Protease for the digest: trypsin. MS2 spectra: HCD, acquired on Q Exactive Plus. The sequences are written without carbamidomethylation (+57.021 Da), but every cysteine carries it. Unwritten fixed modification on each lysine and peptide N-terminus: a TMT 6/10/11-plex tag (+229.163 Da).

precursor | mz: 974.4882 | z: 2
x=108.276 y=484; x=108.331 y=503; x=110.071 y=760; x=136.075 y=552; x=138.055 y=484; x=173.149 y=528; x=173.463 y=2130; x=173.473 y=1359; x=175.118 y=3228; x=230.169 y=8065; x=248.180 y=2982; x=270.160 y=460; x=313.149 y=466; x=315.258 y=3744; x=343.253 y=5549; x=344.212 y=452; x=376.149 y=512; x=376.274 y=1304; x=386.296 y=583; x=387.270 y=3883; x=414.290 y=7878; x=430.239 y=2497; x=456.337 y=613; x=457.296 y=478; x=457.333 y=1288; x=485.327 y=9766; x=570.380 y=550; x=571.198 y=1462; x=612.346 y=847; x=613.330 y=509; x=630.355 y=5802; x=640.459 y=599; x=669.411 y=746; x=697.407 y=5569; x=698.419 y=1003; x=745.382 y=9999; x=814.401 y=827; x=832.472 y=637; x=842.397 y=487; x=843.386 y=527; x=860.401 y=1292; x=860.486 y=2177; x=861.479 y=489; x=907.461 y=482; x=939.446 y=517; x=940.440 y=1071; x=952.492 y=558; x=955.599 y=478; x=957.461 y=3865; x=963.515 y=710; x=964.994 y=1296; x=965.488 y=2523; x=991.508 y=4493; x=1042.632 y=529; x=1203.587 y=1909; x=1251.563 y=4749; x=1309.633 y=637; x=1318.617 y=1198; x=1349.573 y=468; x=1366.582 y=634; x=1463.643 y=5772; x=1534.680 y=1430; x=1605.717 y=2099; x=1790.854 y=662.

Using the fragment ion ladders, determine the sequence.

For the precursor at m/z 974.4882 in charge state 2+, the neutral mass is 1946.962 Da.

Reading from the C-terminal end, the y series starts at water plus a proton (19.018):
y1 175.118: +156.100 = R
y3 387.270: +212.152 = a gap that may be L/I + V (this step gives no order)
y5 630.355: +243.085 = a gap that may be D + Q, or E + N, or G + W (this step gives no order)
y6 745.382: +115.027 = D
y7 860.401: +115.019 = maybe D
y8 957.461: +97.060 = P
y10 1251.563: +294.102 = a gap that may be F + M(+15.99), or M + Y (this step gives no order)
y11 1366.582: +115.019 = D
y12 1463.643: +97.061 = P
y13 1534.680: +71.037 = A
y14 1605.717: +71.037 = A
From the last y ion to the whole peptide (MH+): 342.25 = L/I with the terminal +229.16

b series, N-terminal residue first, counted from a proton (1.007):
b1 343.253: +342.246 = L/I with the terminal +229.16
b2 414.290: +71.037 = A
b3 485.327: +71.037 = A
b5 697.407: +212.080 = a gap that may be D + P (this step gives no order)
b7 991.508: +294.101 = a gap that may be F + M(+15.99), or M + Y (this step gives no order)
b9 1203.587: +212.079 = a gap that may be D + P (this step gives no order)
b10 1318.617: +115.030 = D

Together the steps give LAAPD[gap 294.101]P[gap 115.019]D[gap 243.085][gap 212.152]R, with each open stretch written as its mass. I and L are not distinguished.

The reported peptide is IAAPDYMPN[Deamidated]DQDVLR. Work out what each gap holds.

The gap of 294.101 is YM, calculated 294.104.
The gap of 115.019 is N[Deamidated], calculated 115.027.
The gap of 243.085 is QD, calculated 243.086.
The gap of 212.152 is VL, calculated 212.152.
Whole peptide: calculated 1946.961 Da, measured 1946.962.

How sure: near certain
Assignments:
  136.075 Y immonium
  175.118 y1
  230.169 whole tag
  315.258 a1
  343.253 b1
  376.149 internal PDY
  386.296 a2
  387.270 y3
  414.290 b2
  457.333 a3
  485.327 b3
  571.198 internal PN[Deamidated]DQD
  612.346 y5-H2O
  613.330 y5-NH3
  630.355 y5
  669.411 a5
  697.407 b5
  745.382 y6
  842.397 y7-H2O
  843.386 y7-NH3
  860.401 y7
  939.446 y8-H2O
  940.440 y8-NH3
  957.461 y8
  963.515 a7
  965.488 parent-H2O 2+
  991.508 b7
  1203.587 b9
  1251.563 y10
  1318.617 b10
  1349.573 y11-NH3
  1366.582 y11
  1463.643 y12
  1534.680 y13
  1605.717 y14